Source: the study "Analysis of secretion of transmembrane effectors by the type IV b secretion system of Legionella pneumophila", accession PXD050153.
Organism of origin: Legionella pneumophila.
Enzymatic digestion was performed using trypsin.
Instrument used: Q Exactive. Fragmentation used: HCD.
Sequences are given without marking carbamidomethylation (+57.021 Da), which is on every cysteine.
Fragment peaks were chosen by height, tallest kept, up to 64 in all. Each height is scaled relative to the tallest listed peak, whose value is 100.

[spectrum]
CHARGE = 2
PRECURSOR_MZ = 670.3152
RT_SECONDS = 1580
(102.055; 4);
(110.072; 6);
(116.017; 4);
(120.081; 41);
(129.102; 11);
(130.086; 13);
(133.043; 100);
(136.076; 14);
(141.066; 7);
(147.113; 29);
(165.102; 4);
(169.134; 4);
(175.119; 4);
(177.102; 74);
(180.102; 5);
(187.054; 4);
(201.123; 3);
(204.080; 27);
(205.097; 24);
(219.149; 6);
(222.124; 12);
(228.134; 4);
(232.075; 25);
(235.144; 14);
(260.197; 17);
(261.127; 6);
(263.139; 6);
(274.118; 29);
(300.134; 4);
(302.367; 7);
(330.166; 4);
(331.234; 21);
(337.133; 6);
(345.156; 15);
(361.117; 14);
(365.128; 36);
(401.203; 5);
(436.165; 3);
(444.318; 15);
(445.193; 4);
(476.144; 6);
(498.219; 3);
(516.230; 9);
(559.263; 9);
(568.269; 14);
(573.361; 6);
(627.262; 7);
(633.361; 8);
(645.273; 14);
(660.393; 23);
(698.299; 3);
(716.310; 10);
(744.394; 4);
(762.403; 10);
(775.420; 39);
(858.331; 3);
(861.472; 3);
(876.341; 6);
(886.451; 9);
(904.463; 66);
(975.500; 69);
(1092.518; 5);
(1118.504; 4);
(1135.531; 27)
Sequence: GFCAEDSELAIK (prob. 99%)
Modified residues: only the fixed ones; Calculated monoisotopic mass: 1338.6126 Da; Mass error: +2.4 ppm; Explained intensity: 75%; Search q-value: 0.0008
Annotation: y1 at 147.113; y2 at 260.197; y3 at 331.234; y4 at 444.318; y5 at 573.361; y6 at 660.393; y7 at 775.420; y8 at 904.463; y9 at 975.500; y10 at 1135.531; y10^2 at 568.269; b2 at 205.097; b3 at 365.128; b4 at 436.165; y1-18 at 129.102; y1-17 at 130.086; y8-18 at 886.451; y10-17 at 1118.504; y10-18^2 at 559.263; a2 at 177.102; a3 at 337.133; internal CA-28 at 204.080; internal CA at 232.075; internal SEL at 330.166; internal CAE at 361.117; internal SELA at 401.203; internal DSEL at 445.193; internal CAED at 476.144; E immonium at 102.055; F immonium at 120.081; C(cam) immonium at 133.043